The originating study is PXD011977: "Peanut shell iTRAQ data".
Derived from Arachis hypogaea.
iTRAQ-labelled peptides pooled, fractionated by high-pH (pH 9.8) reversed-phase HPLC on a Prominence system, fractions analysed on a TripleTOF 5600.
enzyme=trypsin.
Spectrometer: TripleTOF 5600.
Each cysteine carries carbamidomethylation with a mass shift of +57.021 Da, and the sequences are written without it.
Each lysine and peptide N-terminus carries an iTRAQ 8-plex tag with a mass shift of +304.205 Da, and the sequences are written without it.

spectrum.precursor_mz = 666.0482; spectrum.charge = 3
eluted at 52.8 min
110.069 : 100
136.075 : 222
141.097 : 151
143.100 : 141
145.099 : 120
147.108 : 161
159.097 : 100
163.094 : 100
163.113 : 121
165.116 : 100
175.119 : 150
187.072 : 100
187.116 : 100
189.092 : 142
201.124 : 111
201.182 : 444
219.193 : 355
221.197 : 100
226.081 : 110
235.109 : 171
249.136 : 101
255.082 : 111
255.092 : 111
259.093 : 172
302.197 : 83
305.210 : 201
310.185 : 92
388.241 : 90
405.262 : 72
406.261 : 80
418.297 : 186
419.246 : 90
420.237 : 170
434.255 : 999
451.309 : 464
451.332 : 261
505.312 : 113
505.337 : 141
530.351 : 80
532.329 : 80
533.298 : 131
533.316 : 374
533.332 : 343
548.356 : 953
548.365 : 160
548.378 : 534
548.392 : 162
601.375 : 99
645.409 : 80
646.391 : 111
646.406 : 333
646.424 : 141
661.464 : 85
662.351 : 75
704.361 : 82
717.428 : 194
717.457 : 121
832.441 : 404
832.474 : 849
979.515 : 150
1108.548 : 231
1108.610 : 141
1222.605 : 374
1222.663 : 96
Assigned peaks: 434.255: b1; 832.474: b5; 533.316: b2; 1222.605: b8; 646.406: b3; 305.210: whole tag; 548.365: y2; 505.337: a2; 717.457: b4; 661.464: y3; 406.261: a1
Putative peptide: EVLADFENLLPK
Posterior probability: 0.99
Mods: only the fixed ones
Calculated monoisotopic mass: 1995.1502 Da
Backbone bonds with an ion: 8 of 11
Observed mass: 1995.123 Da
Order not fixed by the main ion series: F6-N8, P11-K12